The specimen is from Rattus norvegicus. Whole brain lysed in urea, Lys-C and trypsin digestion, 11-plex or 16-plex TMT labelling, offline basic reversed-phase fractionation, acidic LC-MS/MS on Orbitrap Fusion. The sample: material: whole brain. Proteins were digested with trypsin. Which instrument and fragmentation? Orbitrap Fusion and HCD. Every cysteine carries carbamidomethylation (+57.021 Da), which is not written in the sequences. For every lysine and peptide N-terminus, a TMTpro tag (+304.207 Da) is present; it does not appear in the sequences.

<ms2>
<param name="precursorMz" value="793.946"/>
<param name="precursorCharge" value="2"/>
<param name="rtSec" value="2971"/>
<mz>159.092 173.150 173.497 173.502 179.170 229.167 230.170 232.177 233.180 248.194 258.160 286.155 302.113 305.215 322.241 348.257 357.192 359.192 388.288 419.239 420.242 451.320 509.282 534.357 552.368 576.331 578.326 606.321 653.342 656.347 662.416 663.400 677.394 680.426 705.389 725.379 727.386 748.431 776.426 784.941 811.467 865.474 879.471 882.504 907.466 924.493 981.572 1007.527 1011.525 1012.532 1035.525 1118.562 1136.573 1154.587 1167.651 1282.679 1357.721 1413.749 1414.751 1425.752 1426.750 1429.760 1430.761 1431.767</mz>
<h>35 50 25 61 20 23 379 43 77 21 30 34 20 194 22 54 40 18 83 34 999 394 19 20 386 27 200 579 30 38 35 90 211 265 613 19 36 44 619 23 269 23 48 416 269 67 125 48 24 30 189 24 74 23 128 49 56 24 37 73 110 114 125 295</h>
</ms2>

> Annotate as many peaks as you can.
451.320: y1 +K, 552.368: y2 +T, 680.426: y3 +Q, 811.467: y4 +M, 882.504: y5 +A, 981.572: y6 +V, 1167.651: y7 +W, 420.242: b1 +D, 606.321: b2 +W, 705.389: b3 +V, 776.426: b4 +A, 907.466: b5 +M, 1035.525: b6 +Q, 1136.573: b7 +T, 534.357: y2-H2O, 662.416: y3-H2O, 663.400: y3-NH3, 865.474: y5-NH3, 1118.562: b7-H2O, 578.326: a2, 677.394: a3, 748.431: a4, 879.471: a5, 1007.527: a6, 784.941: p-H2O(2+), 258.160: int. WV-CO, 286.155: int. WV, 357.192: int. WVA, 159.092: imm(W), 305.215: cleaved tag

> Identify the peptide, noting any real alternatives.
DWVAMQTK
Assignment confidence: 99%

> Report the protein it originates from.
Cytochrome c oxidase subunit 4 isoform 1, mitochondrial (Cox4i1, P10888), residues 136 to 143; the same sequence is also encoded elsewhere (other genes: 1).

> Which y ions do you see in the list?
y1, y2, y3, y4, y5, y6 and y7.